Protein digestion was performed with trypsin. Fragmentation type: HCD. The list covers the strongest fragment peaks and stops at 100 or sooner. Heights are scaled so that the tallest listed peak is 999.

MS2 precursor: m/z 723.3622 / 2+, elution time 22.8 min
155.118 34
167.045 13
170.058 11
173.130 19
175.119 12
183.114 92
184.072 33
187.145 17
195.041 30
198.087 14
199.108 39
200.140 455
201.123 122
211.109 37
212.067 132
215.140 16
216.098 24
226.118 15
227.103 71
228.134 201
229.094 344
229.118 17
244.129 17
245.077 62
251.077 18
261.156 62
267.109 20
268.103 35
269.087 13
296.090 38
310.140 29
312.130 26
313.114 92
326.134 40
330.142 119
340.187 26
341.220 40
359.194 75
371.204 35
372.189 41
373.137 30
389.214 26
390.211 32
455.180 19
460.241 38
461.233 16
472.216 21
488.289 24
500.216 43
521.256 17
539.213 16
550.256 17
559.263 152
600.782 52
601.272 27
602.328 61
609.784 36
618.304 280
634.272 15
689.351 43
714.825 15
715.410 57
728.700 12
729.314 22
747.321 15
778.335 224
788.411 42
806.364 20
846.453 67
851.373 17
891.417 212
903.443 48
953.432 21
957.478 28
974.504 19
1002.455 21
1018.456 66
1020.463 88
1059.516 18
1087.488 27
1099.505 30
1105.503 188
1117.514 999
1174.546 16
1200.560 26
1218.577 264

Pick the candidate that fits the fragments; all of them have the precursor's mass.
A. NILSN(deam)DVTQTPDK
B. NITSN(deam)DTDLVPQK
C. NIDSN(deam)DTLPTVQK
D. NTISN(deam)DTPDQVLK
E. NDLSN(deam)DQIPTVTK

The peptide is NILSN(deam)DVTQTPDK (A). The matched b and y ions number 11 for A, 5 for B, 3 for C, 3 for D and 1 for E.

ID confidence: firm, 99%
What each peak is: 359.194 (y(3)), 460.241 (y(4)), 689.351 (y(6)), 788.411 (y(7)), 903.443 (y(8)), 1018.456 (y(9)), 1105.503 (y(10)), 1218.577 (y(11)), 609.784 (y(11)^2), 228.134 (b(2)), 341.220 (b(3)), 244.129 (y(2)-H2O), 1087.488 (y(10)-H2O), 1200.560 (y(11)-H2O), 600.782 (y(11)-H2O^2), 601.272 (y(11)-NH3^2), 211.109 (b(2)-NH3), 200.140 (a(2))